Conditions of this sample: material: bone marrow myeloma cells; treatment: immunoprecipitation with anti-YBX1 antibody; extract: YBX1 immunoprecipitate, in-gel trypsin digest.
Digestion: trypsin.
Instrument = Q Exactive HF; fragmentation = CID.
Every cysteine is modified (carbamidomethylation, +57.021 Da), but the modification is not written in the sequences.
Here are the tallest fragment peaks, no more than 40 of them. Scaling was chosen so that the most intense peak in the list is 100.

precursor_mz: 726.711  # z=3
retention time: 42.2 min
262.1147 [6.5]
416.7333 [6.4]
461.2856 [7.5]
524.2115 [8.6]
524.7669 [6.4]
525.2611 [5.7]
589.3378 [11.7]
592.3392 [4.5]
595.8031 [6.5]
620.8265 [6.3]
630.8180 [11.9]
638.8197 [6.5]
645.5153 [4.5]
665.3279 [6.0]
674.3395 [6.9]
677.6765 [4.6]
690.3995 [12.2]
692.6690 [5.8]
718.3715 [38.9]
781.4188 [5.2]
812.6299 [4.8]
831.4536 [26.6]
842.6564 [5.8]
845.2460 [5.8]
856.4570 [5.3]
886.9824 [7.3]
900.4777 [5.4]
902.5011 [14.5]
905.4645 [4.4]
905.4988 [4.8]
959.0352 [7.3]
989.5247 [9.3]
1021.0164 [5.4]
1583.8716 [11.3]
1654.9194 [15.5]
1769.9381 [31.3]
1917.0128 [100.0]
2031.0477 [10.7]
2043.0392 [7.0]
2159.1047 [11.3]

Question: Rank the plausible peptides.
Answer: FNFDADRPLLSALEESVVR [confident, 99%]

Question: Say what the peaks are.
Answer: 262.1147: b2 | 524.2115: b4 | 589.3378: y5 | 638.8197: b11²⁺ | 665.3279: b12-H2O²⁺ | 674.3395: b12²⁺ | 718.3715: y6 | 831.4536: y7 | 902.5011: y8 | 989.5247: y9 | 1583.8716: y14 | 1654.9194: y15 | 1769.9381: y16 | 1917.0128: y17 | 2031.0477: y18

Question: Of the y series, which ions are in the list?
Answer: y5, y6, y7, y8, y9, y14, y15, y16, y17 and y18.

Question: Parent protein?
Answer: Nonsense-mediated mRNA decay factor SMG5 (Smg5, Q6ZPY2), residues 748 to 766.

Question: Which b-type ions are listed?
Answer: b2, b4, b11 and b12.

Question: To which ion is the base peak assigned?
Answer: m/z 1917.0128 = y17; the last 17 residues (FDADRPLLSALEESVVR), charge 1+.